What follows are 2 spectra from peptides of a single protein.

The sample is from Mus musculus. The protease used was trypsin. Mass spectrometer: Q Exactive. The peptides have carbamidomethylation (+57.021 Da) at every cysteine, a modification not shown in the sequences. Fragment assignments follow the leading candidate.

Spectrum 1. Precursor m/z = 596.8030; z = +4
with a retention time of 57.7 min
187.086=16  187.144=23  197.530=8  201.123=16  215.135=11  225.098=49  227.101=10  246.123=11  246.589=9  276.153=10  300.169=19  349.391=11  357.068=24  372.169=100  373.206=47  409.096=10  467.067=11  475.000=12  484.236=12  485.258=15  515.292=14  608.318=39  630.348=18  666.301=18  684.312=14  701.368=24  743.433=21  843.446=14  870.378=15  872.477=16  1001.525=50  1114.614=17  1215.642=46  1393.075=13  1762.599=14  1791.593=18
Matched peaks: b2 (225.10), internal-EP (227.10), y2 (276.15), internal-WL (300.17), b3 (372.17), y3 (373.21), y4-18 (484.24), internal-IEEL (485.26), y10^2+ (608.32), y5 (630.35), b6-18 (666.30), b6 (684.31), y11^2+ (701.37), y6 (743.43), b7 (870.38), y7 (872.48), y8 (1001.53), y9 (1114.61), y10 (1215.64)
Call: SHFPQSWLWTIEELKEPEK [0.99]

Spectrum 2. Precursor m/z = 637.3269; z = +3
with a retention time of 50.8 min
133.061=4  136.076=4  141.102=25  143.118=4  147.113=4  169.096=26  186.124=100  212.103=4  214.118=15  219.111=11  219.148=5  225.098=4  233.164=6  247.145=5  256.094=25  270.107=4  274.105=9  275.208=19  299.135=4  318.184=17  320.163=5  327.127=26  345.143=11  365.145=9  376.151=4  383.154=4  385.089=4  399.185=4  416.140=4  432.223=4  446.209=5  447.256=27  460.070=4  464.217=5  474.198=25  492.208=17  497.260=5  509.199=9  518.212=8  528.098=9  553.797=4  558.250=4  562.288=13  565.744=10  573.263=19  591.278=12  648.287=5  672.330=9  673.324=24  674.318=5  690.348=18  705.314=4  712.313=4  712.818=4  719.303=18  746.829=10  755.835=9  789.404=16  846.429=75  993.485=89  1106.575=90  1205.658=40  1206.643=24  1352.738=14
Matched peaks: y1 (147.11), a2 (186.12), b2 (214.12), internal-AF (219.11), internal-FV-28 (219.15), internal-FV (247.15), internal-DGT-18 (256.09), internal-DGT (274.11), y2 (275.21), internal-AFV (318.18), internal-TAF (320.16), internal-DGTA (345.14), internal-QDGD (416.14), internal-FGVQ (432.22), y4 (447.26), y9^2+ (497.26), y10^2+ (553.80), b6 (558.25), y5 (562.29), y6-18 (672.33), y6-17 (673.32), y6 (690.35), b7 (705.31), y7 (789.40), y8 (846.43), y9 (993.49), y10 (1106.58), y11 (1205.66), y12 (1352.74)
Call: NVDGTAFVIFGVQDGDKK [0.99]

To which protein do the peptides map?
Complement C3 (C3, P01027).